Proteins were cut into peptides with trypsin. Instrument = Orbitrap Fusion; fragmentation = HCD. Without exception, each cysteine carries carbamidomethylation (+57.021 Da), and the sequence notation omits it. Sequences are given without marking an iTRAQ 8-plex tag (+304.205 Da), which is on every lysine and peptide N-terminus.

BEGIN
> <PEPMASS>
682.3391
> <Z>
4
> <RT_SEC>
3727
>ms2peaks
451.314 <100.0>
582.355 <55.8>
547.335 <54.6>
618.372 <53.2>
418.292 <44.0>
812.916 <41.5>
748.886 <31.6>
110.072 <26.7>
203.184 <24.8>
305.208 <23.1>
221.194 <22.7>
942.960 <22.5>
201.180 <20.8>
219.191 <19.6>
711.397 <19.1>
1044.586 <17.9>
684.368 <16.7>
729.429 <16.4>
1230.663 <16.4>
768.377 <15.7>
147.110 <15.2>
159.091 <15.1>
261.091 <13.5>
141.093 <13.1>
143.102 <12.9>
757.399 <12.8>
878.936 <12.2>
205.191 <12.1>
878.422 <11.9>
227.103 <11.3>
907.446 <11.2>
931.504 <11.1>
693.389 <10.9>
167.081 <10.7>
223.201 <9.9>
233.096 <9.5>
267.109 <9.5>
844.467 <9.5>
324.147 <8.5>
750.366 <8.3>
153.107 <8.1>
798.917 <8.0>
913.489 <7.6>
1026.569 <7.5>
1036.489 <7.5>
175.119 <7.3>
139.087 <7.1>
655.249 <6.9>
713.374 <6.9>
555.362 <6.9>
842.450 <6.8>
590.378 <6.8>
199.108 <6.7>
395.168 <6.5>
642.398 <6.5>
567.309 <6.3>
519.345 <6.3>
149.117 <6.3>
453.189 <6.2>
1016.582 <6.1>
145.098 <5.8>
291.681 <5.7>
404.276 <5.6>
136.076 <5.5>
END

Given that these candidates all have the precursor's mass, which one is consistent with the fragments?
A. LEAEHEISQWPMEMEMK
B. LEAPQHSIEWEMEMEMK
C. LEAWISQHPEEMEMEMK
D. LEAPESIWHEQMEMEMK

Option D, LEAPESIWHEQMEMEMK. Matches (b and y ions) = 11 for A, 11 for B, 11 for C and 17 for D.

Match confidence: 0.99
Assignments: y1 451.314, y2 582.355, y2 2+ 291.681, y3 711.397, y4 842.450, b1 418.292, b2 547.335, b3 618.372, b5 844.467, b6 931.504, b7 1044.586, b8 1230.663, b9 2+ 684.368, b10 2+ 748.886, b11 2+ 812.916, b12 2+ 878.422, b13 2+ 942.960, y3-H2O 693.389, b6-H2O 913.489, b7-H2O 1026.569, a2 519.345, a3 590.378, a7 1016.582, internal-PE-CO 199.108, internal-PE 227.103, internal-ME-CO 233.096, internal-ME 261.091, internal-HE 267.109, internal-HEQ 395.168, H immonium 110.072, W immonium 159.091